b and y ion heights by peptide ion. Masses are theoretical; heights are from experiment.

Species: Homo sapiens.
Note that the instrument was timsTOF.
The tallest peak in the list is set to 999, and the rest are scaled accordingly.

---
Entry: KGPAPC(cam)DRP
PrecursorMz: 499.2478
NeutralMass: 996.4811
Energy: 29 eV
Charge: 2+
mz: [272.172, 354.214, 547.229, 611.297, 644.282, 715.319, 726.324, 812.372, 869.393]
relInt: [166, 287, 247, 270, 735, 192, 109, 330, 999]
annotation: ["y2", "b4", "y4", "b6", "y5", "y6", "b7", "y7", "y8"]

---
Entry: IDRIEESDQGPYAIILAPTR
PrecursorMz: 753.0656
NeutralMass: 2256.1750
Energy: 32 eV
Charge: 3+
mz: [373.219, 385.219, 392.258, 422.214, 444.257, 479.727, 498.303, 543.757, 557.341, 557.835, 572.267, 586.345, 620.794, 627.346, 650.375, 670.425, 702.326, 737.844, 756.389, 783.509, 794.386, 843.421, 850.928, 854.546, 907.470, 936.989, 942.989, 958.448, 1015.039, 1017.609, 1042.039, 1086.506, 1114.662, 1143.528, 1171.683, 1299.742, 1403.644, 1474.681]
relInt: [706, 149, 111, 417, 756, 359, 316, 205, 999, 324, 331, 382, 359, 276, 157, 855, 263, 903, 200, 273, 218, 225, 283, 225, 286, 68, 258, 104, 271, 228, 220, 243, 339, 195, 205, 116, 68, 215]
annotation: ["y3", "b3", "y7++", "b7++", "y4", "b8++", "b4", "b9++", "y5", "y10++", "b10++", "y11++", "b11++", "b5", "y12++", "y6", "b12++", "b13++", "b6", "y7", "b14++", "b7", "b15++", "y8", "b16++", "y17++", "b17++", "b8", "y18++", "y9", "b19++", "b9", "y10", "b10", "y11", "y12", "b12", "b13"]

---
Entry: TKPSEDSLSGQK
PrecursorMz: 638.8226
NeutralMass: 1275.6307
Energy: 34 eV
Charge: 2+
mz: [230.150, 332.193, 414.235, 419.225, 619.341, 658.304, 734.368, 745.336, 858.420, 863.411, 945.452, 950.443, 1002.474, 1047.495]
relInt: [158, 265, 292, 280, 265, 190, 257, 462, 237, 194, 205, 182, 205, 999]
annotation: ["b2", "y3", "b4", "y4", "y6", "b6", "y7", "b7", "b8", "y8", "b9", "y9", "b10", "y10"]

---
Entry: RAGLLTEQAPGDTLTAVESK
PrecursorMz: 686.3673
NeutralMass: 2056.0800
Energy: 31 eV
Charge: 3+
mz: [435.246, 462.256, 470.764, 511.335, 559.290, 594.809, 612.383, 634.341, 655.839, 741.425, 848.472, 869.484, 940.521, 963.499, 1020.521, 1117.573, 1316.669]
relInt: [569, 326, 958, 250, 839, 923, 999, 451, 562, 833, 541, 333, 700, 284, 222, 916, 451]
annotation: ["b8++", "y4", "b9++", "b5", "y11++", "y12++", "b6", "y6", "b13++", "b7", "y8", "b8", "b9", "y9", "y10", "y11", "y13"]

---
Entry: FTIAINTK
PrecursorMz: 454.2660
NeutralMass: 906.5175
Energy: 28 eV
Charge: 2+
mz: [248.160, 249.123, 362.203, 362.207, 475.287, 546.325, 546.329, 659.409, 760.456]
relInt: [374, 189, 440, 723, 625, 584, 999, 904, 522]
annotation: ["y2", "b2", "y3", "b3", "y4", "y5", "b5", "y6", "y7"]

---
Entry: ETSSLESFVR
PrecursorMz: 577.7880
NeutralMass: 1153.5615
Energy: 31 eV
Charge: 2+
mz: [231.098, 318.130, 405.162, 508.288, 637.330, 647.288, 750.414, 837.446, 924.479]
relInt: [265, 207, 265, 236, 999, 203, 676, 287, 792]
annotation: ["b2", "b3", "b4", "y4", "y5", "b6", "y6", "y7", "y8"]

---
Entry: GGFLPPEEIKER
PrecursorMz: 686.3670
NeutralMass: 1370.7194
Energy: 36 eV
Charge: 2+
mz: [262.119, 375.203, 472.255, 674.383, 803.426, 900.479, 940.477, 997.531, 1110.615]
relInt: [350, 739, 749, 330, 290, 599, 669, 999, 569]
annotation: ["b3", "b4", "b5", "y5", "y6", "y7", "b9", "y8", "y9"]